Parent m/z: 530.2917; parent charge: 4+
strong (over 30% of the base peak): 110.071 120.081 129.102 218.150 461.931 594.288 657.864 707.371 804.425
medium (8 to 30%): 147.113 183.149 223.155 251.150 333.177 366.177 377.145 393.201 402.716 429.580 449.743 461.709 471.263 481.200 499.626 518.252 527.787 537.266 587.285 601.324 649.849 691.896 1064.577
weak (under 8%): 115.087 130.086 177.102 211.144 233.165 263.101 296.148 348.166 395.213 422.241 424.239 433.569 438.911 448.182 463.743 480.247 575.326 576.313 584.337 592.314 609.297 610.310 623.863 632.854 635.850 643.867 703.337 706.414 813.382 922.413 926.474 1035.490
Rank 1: HIDDKGFIKFLPLGGFDAK 0.99
Modified residues: none; Elemental formula: C101H152N24O26; Calculated mass: 2117.1310 Da; Precursor error: +3.2 ppm; Matched intensity: 70%; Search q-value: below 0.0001; From protein: Peptidase M42 family protein (Amuc_0867, B2UQG5); Residues: 73-91; Organism: Akkermansia muciniphila; Precursor neutral mass: 2117.138 Da; Residues the ladder does not order: H1-I2, G6-F7
Ion assignments: imm(H) at 110.071; imm(F) at 120.081; y1-H2O at 129.102; y1-NH3 at 130.086; y1 at 147.113; LP-CO internal at 183.149; LP internal at 211.144; y2 at 218.150; a2 at 223.155; b2 at 251.150; FD internal at 263.101; b5-H2O^2+ at 296.148; y3 at 333.177; b3-H2O at 348.166; b3 at 366.177; GGFD internal at 377.145; y8^2+ at 402.716; b11^3+ at 438.911; b8^2+ at 463.743; b12^3+ at 471.263; y4 at 480.247; b4 at 481.200; b9^2+ at 527.787; y5 at 537.266; PLGGFD internal at 587.285; b10-H2O^2+ at 592.314; y6 at 594.288; b10^2+ at 601.324; b5 at 609.297; b11^2+ at 657.864; y7 at 707.371; y8 at 804.425; b7 at 813.382; b8 at 926.474; y10 at 1064.577

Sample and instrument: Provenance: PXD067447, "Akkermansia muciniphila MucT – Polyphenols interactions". The origin of the sample is Akkermansia muciniphila ATCC BAA-835. The sample: strain: MucT (ATCC BAA-835); material: cells; medium: basal medium; treatment: vehicle control; time: 21 h. For digestion, trypsin was used. Which instrument and fragmentation? Orbitrap Exploris 480 and HCD.